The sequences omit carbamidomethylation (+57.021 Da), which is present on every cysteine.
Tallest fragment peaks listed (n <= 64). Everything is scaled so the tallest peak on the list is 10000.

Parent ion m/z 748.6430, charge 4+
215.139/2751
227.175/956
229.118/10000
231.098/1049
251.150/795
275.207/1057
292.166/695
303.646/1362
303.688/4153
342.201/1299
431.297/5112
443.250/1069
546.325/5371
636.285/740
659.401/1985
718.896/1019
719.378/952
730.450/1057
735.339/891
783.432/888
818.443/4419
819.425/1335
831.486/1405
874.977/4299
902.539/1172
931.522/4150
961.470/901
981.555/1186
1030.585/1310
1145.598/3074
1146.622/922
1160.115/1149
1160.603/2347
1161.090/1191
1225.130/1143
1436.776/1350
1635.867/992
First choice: DILTTEDENVIIAQYKDQATALN[Deamidated]GVKK, probability 99%
Mods: deamidation on N23
Calculated monoisotopic mass: 2990.5448 Da
Precursor mass error: -0.6 ppm
Explained intensity: 75%
Organism: Streptococcus mutans
Precursor neutral mass: 2990.543 Da
Ions assigned: {"y(2) +KK": 275.21, "y(4) +GV": 431.30, "y(5) +N[Deamidated]": 546.33, "y(6) +L": 659.40, "y(7) +A": 730.45, "y(8) +T": 831.49, "y(9) +A": 902.54, "y(10) +Q": 1030.59, "y(11) +D": 1145.60, "y(13) +YK": 1436.78, "y(13)²⁺": 718.90, "y(15) +AQ": 1635.87, "y(15)²⁺": 818.44, "y(16)²⁺ +I": 874.98, "y(17)²⁺ +I": 931.52, "y(21)²⁺": 1160.12, "b(2) +DI": 229.12, "b(3) +L": 342.20, "b(4) +T": 443.25, "int(LT)": 215.14, "int(IL)": 227.18, "int(TE)": 231.10, "int(YK)": 292.17}

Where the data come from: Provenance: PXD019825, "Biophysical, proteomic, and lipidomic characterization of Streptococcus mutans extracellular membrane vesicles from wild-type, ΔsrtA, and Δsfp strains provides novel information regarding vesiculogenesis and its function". The specimen is from Streptococcus mutans serotype C. Sample conditions: material: cytoplasmic membrane; medium: Terleckyj defined medium; genotype: wild type. Peptides were generated by digestion with trypsin. Instrument = Q Exactive HF.